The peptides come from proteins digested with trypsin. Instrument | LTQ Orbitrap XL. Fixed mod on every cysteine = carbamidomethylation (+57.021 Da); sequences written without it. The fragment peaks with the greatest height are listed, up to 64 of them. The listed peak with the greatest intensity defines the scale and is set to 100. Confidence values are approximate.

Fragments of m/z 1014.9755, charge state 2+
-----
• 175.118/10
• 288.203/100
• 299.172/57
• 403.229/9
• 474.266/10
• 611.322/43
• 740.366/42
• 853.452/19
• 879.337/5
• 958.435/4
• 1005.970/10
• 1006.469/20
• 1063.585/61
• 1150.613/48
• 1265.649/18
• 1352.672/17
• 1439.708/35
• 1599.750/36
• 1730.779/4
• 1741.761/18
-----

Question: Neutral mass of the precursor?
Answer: The expression (m/z − 1.00728) × 2 evaluates to 2027.936 Da.

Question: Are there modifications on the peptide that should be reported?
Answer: No, none.

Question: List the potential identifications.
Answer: IGQMCSSDSPLLEHADLR [firm]

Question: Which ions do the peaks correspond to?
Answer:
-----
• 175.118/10 [y1]
• 288.203/100 [y2]
• 299.172/57 [b3]
• 403.229/9 [y3]
• 474.266/10 [y4]
• 611.322/43 [y5]
• 740.366/42 [y6]
• 853.452/19 [y7]
• 879.337/5 [b8]
• 958.435/4 [y17 2+]
• 1005.970/10 [p-H2O 2+]
• 1006.469/20 [p-NH3 2+]
• 1063.585/61 [y9]
• 1150.613/48 [y10]
• 1265.649/18 [y11]
• 1352.672/17 [y12]
• 1439.708/35 [y13]
• 1599.750/36 [y14]
• 1730.779/4 [y15]
• 1741.761/18 [b16]
-----

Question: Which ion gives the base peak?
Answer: m/z 288.203 is y2: the last 2 residues (LR), charge 1+.

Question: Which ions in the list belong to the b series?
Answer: b3, b8 and b16.